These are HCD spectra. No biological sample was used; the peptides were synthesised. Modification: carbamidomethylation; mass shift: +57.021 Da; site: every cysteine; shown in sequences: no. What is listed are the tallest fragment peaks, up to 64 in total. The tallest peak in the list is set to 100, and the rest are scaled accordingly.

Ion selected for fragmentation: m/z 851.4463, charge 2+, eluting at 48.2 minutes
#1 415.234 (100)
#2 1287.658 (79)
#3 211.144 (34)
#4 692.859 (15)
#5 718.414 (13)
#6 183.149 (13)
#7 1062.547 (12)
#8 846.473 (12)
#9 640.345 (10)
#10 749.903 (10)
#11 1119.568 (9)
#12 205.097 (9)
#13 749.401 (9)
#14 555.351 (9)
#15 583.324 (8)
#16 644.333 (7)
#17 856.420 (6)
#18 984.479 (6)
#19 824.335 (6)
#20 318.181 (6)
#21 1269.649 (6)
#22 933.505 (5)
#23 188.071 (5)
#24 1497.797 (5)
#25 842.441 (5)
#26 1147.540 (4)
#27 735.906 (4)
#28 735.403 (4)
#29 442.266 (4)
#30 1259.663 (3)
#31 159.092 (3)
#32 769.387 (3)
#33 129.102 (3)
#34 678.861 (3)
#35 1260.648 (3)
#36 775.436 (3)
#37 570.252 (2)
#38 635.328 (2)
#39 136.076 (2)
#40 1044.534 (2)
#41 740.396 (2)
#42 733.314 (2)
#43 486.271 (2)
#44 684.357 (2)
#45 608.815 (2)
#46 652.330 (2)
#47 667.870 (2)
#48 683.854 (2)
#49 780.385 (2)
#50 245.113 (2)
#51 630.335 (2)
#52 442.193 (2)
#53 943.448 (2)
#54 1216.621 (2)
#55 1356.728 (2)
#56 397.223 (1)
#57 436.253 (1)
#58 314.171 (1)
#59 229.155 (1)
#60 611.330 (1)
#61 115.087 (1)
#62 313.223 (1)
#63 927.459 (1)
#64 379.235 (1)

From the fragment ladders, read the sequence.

The neutral mass is 1700.878 Da for the 2+ precursor at m/z 851.4463.

In the y series, reading runs from the C-terminus and begins at water plus a proton (19.018):
y1 205.097: +186.079 = W
y2 318.181: +113.084 = L/I
y3 415.234: +97.053 = P
y4 486.271: +71.037 = A
y5 583.324: +97.053 = P
y6 640.345: +57.021 = G
y7 769.387: +129.042 = E
y8 856.420: +87.033 = S
y9 927.459: +71.039 = A
y10 984.479: +57.020 = G
y11 1147.540: +163.061 = Y
Mass difference, last y ion to MH+: 554.35 = a stretch of undetermined residues

b series, read from the N-terminus, beginning at a proton (1.007):
b ion 313.223: +312.216 = a mass that would fit R + R
b ion 442.266: +129.043 = E
b ion 555.351: +113.085 = L/I
b ion 718.414: +163.063 = Y
b ion 775.436: +57.022 = G
b ion 846.473: +71.037 = A
b ion 933.505: +87.032 = S
b ion 1062.547: +129.042 = E
b ion 1119.568: +57.021 = G
b ion 1216.621: +97.053 = P
b ion 1287.658: +71.037 = A
b ion 1497.797: +210.139 = a gap that could be L/I + P
What remains between the final b ion and the whole peptide (MH+, less water)? 186.08 = W

From these steps alone: [gap 312.216]ELYGASEGPAPLW. Each L may be isoleucine.

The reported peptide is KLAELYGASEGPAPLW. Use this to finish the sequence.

The gap of 312.216 is KLA, calculated 312.216.
Its calculated mass is 1700.877 Da, and the precursor gives 1700.878.

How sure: 99%
Annotated peaks: 415.234 [y3], 1287.658 [b13], 211.144 [int(PL)], 692.859 [b14++], 718.414 [b6], 183.149 [int(PL-CO)], 1062.547 [b10], 846.473 [b8], 640.345 [y6], 749.903 [b15++ isotope], 1119.568 [b11], 205.097 [y1], 749.401 [b15++], 555.351 [b5], 583.324 [y5], 644.333 [b13++], 856.420 [y8], 984.479 [y10], 318.181 [y2], 1269.649 [b13-H2O], 933.505 [b9], 1497.797 [b15], 842.441 [precursor-H2O++], 1147.540 [y11], 442.266 [b4], 1259.663 [a13], 159.092 [immonium W], 769.387 [y7], 775.436 [b7], 635.328 [b13-H2O++], 136.076 [immonium Y], 1044.534 [b10-H2O], 740.396 [b15-H2O++], 486.271 [y4], 684.357 [b14-H2O++ isotope], 608.815 [b12++], 683.854 [b14-H2O++], 1216.621 [b12], 397.223 [y3-H2O], 314.171 [int(LAE)], 313.223 [b3], 927.459 [y9], 379.235 [int(PAPL)]